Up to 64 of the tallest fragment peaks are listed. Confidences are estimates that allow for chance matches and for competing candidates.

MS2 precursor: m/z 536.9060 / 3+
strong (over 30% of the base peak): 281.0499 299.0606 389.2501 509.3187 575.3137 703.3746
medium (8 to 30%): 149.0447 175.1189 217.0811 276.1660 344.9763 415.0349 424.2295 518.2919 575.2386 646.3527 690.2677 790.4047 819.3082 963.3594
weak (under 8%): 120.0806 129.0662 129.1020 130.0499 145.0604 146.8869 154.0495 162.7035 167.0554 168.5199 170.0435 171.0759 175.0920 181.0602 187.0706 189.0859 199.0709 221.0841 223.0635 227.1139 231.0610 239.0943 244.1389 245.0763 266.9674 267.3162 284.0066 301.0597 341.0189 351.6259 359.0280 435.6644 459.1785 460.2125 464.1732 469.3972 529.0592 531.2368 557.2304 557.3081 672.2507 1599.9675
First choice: N[Deamidated]KSEDDESGAGELTR
Assignment confidence: highly likely, 90%
Calculated monoisotopic mass: 1607.6911 Da; Explained intensity: 54%; Neutral mass: 1607.696 Da
Peak annotations: 129.0662 = internal GA, 145.0604 = internal SG, 175.1189 = y1, 187.0706 = internal GE, 189.0859 = internal SE-CO, 199.0709 = internal SE-H2O, 217.0811 = internal SE, 231.0610 = internal DD, 245.0763 = internal ED, 276.1660 = y2, 389.2501 = y3, 460.2125 = b4, 518.2919 = y4, 531.2368 = precursor-NH3+++, 557.2304 = b5-H2O, 557.3081 = y5-H2O, 575.2386 = b5, 575.3137 = y5, 646.3527 = y6, 672.2507 = b6-H2O, 690.2677 = b6, 703.3746 = y7, 790.4047 = y8, 819.3082 = b7, 963.3594 = b9

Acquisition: The sample under study is from Homo sapiens. Dissociation method: HCD.